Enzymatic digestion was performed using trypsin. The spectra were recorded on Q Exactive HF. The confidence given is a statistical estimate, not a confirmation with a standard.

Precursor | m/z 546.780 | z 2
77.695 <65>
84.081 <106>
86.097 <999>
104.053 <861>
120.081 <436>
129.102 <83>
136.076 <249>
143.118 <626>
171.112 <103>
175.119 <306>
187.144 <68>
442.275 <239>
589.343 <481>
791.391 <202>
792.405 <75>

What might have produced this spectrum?
GLMSDFPGIR
Confidence: 99%

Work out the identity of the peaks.
imm. L/I at 86.097; imm. M at 104.053; a2 at 143.118; y5 at 589.343; imm. F at 120.081; y1 at 175.119; y4 at 442.275; b2 at 171.112

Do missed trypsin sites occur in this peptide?
Zero missed sites.

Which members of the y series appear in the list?
y1, y4 and y5.

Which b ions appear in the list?
b2.

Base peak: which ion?
The m/z 86.097 peak is imm. L/I, meaning the immonium ion of leucine or isoleucine.